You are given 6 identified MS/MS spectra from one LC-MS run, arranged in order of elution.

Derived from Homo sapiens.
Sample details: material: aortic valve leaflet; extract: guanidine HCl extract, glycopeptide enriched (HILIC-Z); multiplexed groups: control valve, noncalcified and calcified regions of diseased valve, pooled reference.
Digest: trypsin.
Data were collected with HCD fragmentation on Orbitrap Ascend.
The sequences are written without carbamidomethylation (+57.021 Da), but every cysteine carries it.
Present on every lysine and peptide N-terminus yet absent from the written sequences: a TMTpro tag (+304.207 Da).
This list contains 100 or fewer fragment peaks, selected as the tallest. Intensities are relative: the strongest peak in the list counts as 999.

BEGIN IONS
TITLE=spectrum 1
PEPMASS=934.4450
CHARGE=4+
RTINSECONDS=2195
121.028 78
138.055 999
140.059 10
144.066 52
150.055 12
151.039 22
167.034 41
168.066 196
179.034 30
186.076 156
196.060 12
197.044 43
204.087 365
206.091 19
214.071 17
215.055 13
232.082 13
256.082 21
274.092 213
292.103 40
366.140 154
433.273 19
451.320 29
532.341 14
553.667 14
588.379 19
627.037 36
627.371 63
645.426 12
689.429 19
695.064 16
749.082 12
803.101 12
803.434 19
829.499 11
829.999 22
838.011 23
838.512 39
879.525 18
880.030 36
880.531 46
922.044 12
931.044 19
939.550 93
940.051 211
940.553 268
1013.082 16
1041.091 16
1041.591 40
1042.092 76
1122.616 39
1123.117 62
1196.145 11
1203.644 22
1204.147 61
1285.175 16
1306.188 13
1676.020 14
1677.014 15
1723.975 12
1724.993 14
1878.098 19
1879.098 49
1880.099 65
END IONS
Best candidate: QVIQNVTHK, glycosylated (about 2060 Da of glycan, composition uncertain)
Confidence: 90%
Peak identities:
ox HexNAc fragment: 138.055
ox HexNAc: 204.087
ox NeuAc-H2O: 274.092
ox HexNAc-2H2O: 168.066
ox HexNAc-H2O: 186.076
ox HexHexNAc: 366.140
Y1++: 939.550
Y2++ 2nd isotope: 1042.092
ox HexNAc fragment: 144.066
Y2++ isotope: 1041.591
ox NeuAc: 292.103
Y0++ isotope: 838.512
y(1): 451.320
Y0++: 838.011
Y1: 1878.098
b(1): 433.273
y(2): 588.379
y(3): 689.429
Y2++: 1041.091
b(2): 532.341
b(3): 645.426

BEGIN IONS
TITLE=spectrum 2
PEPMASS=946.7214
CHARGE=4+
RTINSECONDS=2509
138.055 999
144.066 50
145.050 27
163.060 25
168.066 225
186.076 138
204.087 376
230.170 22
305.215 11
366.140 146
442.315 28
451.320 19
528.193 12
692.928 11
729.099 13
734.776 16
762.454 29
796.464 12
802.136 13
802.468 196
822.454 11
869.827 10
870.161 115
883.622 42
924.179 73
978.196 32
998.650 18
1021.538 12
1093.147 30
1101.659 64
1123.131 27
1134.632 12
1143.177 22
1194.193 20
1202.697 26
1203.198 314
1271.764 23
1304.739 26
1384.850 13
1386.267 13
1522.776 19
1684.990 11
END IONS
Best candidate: N[+1581.5551]VTAQICIDKK
Confidence: 90%
Monoisotopic mass: 3782.8574 Da
Explained intensity: 90%
Bonds covered: 6 of 10
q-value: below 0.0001
Taxon: Homo sapiens
Residues whose order the peaks leave open: N1-V2, T3-Q5, C7-I8
Peak identities:
ox HexNAc fragment: 138.055
ox HexNAc: 204.087
Y1++: 1203.198
ox HexNAc-2H2O: 168.066
Y1+++: 802.468
ox HexHexNAc: 366.140
ox HexNAc-H2O: 186.076
Y2+++: 870.161
Y3+++: 924.179
Y0++: 1101.659
ox HexNAc fragment: 144.066
y(2): 883.622
Y4+++: 978.196
y(2)++: 442.315
Y2++: 1304.739
y(5): 1271.764
y(1): 451.320
y(3): 998.650
Y0+++: 734.776
y(6): 1384.850
ox Hex2HexNAc: 528.193
cleaved tag: 305.215
y(9): 1684.990
y(6)++: 692.928

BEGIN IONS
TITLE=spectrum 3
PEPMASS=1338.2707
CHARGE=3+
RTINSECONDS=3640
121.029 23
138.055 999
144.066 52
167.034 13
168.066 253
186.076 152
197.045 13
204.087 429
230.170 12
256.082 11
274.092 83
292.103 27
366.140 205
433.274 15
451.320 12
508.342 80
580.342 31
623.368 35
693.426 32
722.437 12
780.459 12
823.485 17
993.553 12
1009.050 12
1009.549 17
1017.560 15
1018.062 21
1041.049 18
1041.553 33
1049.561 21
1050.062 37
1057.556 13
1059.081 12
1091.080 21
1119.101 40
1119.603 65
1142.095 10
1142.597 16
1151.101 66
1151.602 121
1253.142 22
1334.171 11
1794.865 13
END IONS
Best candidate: GAFISN[+1913.6770]FSM[+15.9949]TVDGK isolated at M+1
Confidence: 90%
Monoisotopic mass: 4010.7832 Da
Explained intensity: 87%
Bonds covered: 10 of 13
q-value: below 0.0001
Taxon: Homo sapiens
Residues whose order the peaks leave open: G1-A2, N6-F7, S8-M9
Peak identities:
ox HexNAc fragment: 138.055
ox HexNAc: 204.087
ox HexNAc-2H2O: 168.066
ox HexHexNAc: 366.140
ox HexNAc-H2O: 186.076
Y1++ isotope: 1151.602
ox NeuAc-H2O: 274.092
y(2): 508.342
Y1++: 1151.101
ox HexNAc fragment: 144.066
Y0++ isotope: 1050.062
y(3): 623.368
b(4): 693.426
b(3): 580.342
ox NeuAc: 292.103
Y0++: 1049.561
y(5): 823.485
b(2): 433.274
y(7): 1057.556
y(7)-CH4SO: 993.553
y(4): 722.437
y(1): 451.320
b(5): 780.459

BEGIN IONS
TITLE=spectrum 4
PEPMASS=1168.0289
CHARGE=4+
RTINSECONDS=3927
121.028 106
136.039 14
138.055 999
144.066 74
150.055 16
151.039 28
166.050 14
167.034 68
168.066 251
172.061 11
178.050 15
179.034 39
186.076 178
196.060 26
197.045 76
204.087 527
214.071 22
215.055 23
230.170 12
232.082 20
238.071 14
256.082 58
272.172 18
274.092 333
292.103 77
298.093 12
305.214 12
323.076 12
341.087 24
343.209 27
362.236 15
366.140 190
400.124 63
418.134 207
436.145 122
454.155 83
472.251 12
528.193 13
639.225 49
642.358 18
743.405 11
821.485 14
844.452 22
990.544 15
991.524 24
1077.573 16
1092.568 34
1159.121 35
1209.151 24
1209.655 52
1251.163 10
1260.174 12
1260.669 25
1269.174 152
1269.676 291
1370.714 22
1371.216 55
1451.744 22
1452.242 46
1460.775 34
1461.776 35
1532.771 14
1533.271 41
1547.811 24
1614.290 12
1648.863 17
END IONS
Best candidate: GPNLTSPASITFTTGLEAPR carrying about 2335 Da of N-glycan of unsettled composition
Confidence: 90%
Peak identities:
ox HexNAc fragment: 138.055
ox HexNAc: 204.087
Y1++ isotope: 1269.676
ox HexNAc-2H2O: 168.066
ox HexHexNAc: 366.140
ox HexNAc-H2O: 186.076
Y1++: 1269.174
ox HexNAc fragment: 144.066
Y2++ isotope: 1371.216
Y3++ isotope: 1452.242
Y4++ isotope: 1533.271
y(14) isotope: 1461.776
y(10): 1092.568
y(14): 1460.775
y(3): 343.209
y(15): 1547.811
y(9): 991.524
y(8): 844.452
Y2++: 1370.714
Y3++: 1451.744
y(6): 642.358
y(2): 272.172
y(16): 1648.863
b(1): 362.236
Y4++: 1532.771
ox Hex2HexNAc: 528.193
y(4): 472.251
cleaved tag: 305.214
y(7): 743.405

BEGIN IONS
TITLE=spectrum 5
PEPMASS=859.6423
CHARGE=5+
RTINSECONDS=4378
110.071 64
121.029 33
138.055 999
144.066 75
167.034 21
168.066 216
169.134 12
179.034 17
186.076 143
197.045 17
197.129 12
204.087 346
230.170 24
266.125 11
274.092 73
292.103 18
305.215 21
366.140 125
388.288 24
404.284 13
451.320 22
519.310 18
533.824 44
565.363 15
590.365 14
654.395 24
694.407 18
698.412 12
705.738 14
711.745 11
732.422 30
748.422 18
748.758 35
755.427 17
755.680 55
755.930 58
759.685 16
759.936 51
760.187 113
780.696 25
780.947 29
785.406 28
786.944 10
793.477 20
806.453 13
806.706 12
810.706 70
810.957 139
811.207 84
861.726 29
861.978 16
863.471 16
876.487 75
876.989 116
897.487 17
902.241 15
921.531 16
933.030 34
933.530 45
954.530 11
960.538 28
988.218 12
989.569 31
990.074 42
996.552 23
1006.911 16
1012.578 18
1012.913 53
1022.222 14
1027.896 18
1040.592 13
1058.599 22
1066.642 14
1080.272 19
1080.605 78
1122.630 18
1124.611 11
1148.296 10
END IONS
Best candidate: VDKDLQSLEDILHQVENK carrying about 1257 Da of N-glycan of unsettled composition, taking the precursor as the M+1 isotope peak
Confidence: 90%
Peak identities:
ox HexNAc fragment: 138.055
ox HexNAc: 204.087
ox HexNAc-2H2O: 168.066
ox HexNAc-H2O: 186.076
ox HexHexNAc: 366.140
b(10)++ isotope: 876.989
Y0++++ 2nd isotope: 760.187
b(10)++: 876.487
ox HexNAc fragment: 144.066
imm(H): 110.071
Y0+++ isotope: 1012.913
Y0++++ isotope: 759.936
b(11)++ isotope: 933.530
b(4)++: 533.824
b(12)++ isotope: 990.074
b(14)+++ isotope: 748.758
b(11)++: 933.030
b(12)++: 989.569
b(6)++: 654.395
y(6): 1058.599
y(1): 451.320
cleaved tag: 305.215
y(4): 793.477
Y1+++: 1080.272
b(2): 519.310
y(3): 694.407
Y0+++: 1012.578
b(14)+++: 748.422
y(5): 921.531
Y0++++: 759.685
y(2): 565.363
b(13)+++: 705.738
b(4): 1066.642
b(5)++: 590.365
b(1): 404.284
internal-HQ: 266.125

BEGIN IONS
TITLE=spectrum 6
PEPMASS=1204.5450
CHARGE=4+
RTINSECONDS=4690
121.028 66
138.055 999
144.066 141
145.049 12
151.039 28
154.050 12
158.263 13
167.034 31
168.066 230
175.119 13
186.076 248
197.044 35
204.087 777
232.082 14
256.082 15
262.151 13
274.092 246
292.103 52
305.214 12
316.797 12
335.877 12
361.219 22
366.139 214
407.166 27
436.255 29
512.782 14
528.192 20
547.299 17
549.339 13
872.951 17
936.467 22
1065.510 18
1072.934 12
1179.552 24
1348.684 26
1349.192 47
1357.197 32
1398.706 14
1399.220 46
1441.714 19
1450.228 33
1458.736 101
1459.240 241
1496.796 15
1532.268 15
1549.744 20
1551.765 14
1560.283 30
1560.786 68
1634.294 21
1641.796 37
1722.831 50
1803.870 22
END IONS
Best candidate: MLNTSSLLEQLNEQFNWVSR plus an N-glycan near 2102 Da; its composition is open
Confidence: 90%
Peak identities:
ox HexNAc fragment: 138.055
ox HexNAc: 204.087
ox HexNAc-H2O: 186.076
Y1++ isotope: 1459.240
ox HexNAc-2H2O: 168.066
ox HexHexNAc: 366.139
ox HexNAc fragment: 144.066
Y1++: 1458.736
Y2++ isotope: 1560.786
Y0++: 1357.197
Y2++: 1560.283
b(1): 436.255
y(9): 1179.552
y(3): 361.219
y(7): 936.467
ox Hex2HexNAc: 528.192
y(12): 1549.744
y(8): 1065.510
y(4): 547.299
y(2): 262.151
b(2): 549.339
y(1): 175.119
cleaved tag: 305.214